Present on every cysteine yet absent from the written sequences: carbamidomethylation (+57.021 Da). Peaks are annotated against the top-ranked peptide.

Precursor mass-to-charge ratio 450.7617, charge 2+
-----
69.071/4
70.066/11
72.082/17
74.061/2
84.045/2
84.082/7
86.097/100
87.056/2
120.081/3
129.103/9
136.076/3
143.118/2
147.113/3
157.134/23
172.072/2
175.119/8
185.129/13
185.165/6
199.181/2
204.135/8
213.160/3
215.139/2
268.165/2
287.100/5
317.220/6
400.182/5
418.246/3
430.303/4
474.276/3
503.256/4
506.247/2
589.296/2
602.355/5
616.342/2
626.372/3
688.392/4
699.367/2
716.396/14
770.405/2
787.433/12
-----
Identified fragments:
- y1 +K, 147.113
- y2 +G, 204.135
- y3 +L, 317.220
- y4 +L, 430.303
- y6 +GD, 602.355
- y7 +N, 716.396
- y8 +A, 787.433
- b2 +IA, 185.129
- y1-H2O, 129.103
- y7-NH3, 699.367
- y8-NH3, 770.405
- a2, 157.134
- internal NG, 172.072
- internal NGD, 287.100
- internal NGDL, 400.182
- Imm-K-NH3, 84.082
- Imm-L/I, 86.097
- Imm-N, 87.056
Putative peptide: IANGDLLGK (high)
Bonds covered: 7 of 8
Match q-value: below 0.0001
Stretches of unproven order: G4-D5

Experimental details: Taxon: Burkholderia sp. H5.7(2011). The sample: strain: SRS-46; genome: SAMN08567954; material: cells; treatment: untreated (no uranium); dose: 0 µM uranium; time: 1 day; medium: 4 M medium with 0.04% yeast extract. Proteolytic enzyme: trypsin. The experiment used Q Exactive as its mass spectrometer.